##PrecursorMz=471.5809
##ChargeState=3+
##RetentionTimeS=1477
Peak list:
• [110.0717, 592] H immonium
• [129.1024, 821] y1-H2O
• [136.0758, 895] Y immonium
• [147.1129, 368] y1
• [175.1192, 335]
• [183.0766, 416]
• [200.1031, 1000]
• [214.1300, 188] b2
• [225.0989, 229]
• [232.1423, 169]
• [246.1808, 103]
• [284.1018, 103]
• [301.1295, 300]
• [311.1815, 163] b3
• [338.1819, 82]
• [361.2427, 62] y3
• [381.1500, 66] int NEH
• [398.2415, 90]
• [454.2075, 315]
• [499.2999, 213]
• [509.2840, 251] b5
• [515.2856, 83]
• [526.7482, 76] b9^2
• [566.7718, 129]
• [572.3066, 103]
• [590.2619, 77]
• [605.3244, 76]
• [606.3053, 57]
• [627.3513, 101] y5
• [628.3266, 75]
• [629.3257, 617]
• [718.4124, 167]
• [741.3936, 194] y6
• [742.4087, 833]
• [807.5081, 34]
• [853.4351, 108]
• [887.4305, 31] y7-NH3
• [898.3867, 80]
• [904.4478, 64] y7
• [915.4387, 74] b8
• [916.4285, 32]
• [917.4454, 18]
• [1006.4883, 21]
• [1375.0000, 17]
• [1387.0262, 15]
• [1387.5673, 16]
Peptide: RGPPTYNEHITK, probability 99%
Calculated mass: 1411.7208 Da | Mass error: +0.0 ppm | Matched intensity: 40% | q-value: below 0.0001 | Measured neutral mass: 1411.721 Da

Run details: The sample was prepared from Mus musculus. Conditions of this sample: material: nuclear extract; extract: GFP-trap immunoprecipitate. Protein cleavage by trypsin. For these measurements the instrument was Q Exactive HF-X and fragmentation was done by HCD.